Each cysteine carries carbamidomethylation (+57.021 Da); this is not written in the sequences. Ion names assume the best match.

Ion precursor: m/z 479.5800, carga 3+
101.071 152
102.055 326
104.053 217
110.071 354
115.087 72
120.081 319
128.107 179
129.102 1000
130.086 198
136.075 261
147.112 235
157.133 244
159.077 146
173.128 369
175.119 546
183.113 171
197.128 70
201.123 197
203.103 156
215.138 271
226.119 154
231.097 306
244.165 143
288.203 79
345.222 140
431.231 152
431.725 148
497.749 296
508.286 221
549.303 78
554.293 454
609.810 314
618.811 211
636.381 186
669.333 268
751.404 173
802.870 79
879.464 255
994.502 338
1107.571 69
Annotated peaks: 175.119 = y1 +R, 345.222 = y3 +AV, 508.286 = y4 +Y, 636.381 = y5 +K, 751.404 = y6 +D, 879.464 = y7 +Q, 994.502 = y8 +D, 497.749 = y8 2+, 1107.571 = y9 +I, 554.293 = y9 2+, 618.811 = y10 2+ +E, 669.333 = y11 2+ +T, 201.123 = b2 +VT, 431.231 = y7-H2O 2+, 431.725 = y7-NH3 2+, 609.810 = y10-H2O 2+, 183.113 = b2-H2O, 173.128 = a2, 203.103 = internal TE-CO, 231.097 = internal TE, 101.071 = imm Q, 102.055 = imm E, 136.075 = imm Y
What it could be: {"VTEIDQDKYAVR": "probable, 90%"}
Elemental formula: C62H101N17O22
Calculated mass: 1435.7307 Da
Share of listed intensity explained: 60%
Source protein: Filamin-A (FLNA, P21333)
Taxon: Homo sapiens
Residues whose order the peaks leave open: A10-V11

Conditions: The specimen is from Homo sapiens. Extracellular matrix remodelling in varicose saphenous veins was compared with normal saphenous veins using proteomics. ECM proteins were sequentially extracted with NaCl and guanidine hydrochloride from tissue of six patients per group. The data were collected using HCD fragmentation.